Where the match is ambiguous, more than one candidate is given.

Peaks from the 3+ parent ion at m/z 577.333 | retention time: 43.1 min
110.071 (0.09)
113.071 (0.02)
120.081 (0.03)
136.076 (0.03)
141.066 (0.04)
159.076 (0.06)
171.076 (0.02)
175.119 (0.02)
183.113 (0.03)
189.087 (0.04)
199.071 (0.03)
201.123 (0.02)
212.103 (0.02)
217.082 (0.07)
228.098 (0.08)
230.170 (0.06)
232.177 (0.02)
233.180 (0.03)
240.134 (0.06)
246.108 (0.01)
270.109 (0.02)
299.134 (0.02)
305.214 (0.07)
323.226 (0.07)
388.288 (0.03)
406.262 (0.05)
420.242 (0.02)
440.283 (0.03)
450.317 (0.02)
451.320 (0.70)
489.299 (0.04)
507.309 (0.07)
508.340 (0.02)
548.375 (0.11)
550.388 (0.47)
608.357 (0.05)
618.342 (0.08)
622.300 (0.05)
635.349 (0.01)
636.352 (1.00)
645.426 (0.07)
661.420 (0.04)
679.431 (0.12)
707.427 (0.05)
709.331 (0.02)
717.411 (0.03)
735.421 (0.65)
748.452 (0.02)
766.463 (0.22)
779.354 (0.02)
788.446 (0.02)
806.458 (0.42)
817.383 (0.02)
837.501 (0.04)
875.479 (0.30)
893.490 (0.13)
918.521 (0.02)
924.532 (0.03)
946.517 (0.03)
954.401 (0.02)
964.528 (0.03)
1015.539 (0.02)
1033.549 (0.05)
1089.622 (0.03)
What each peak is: internal AS-H2O 141.066 | internal AS 159.076 | internal SE-CO 189.087 | internal SE-H2O 199.071 | internal SE 217.082 | internal SAS-H2O 228.098 | internal SAS 246.108 | whole tag 305.214 | b1 406.262 | y1 451.320 | b2-H2O 489.299 | b2 507.309 | y2 550.388 | a3 608.357 | b3-H2O 618.342 | b3 636.352 | y3-H2O 661.420 | y3 679.431 | a4 707.427 | b4-H2O 717.411 | b4 735.421 | y4-H2O 748.452 | y4 766.463 | b5-H2O 788.446 | b5 806.458 | y5 837.501 | b6-H2O 875.479 | b6 893.490 | y6 924.532 | b7-H2O 946.517 | b7 964.528 | b8-H2O 1033.549
Best hit: (tmtpro)-TTEVASASEVK(tmtpro) (confidence 99%)
Modified residues: a TMTpro tag on the N-terminus and a TMTpro tag on K11; Elemental formula: C62[13C]14H130N14[15N]4O26; Theoretical neutral mass: 1728.9755 Da; Explained intensity: 83%; Source protein: Erythrocyte membrane protein band 4.1-like 2 (Epb41l2, A0A0G2K162)

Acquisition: organism=Rattus norvegicus. Recorded for this sample: material: hippocampus; time: young adult (8 weeks old at start); tmt mix: ethanol gavage and water gavage rats; fraction: 19. Digestion: trypsin. Tandem mass spectra were obtained on Q Exactive HF.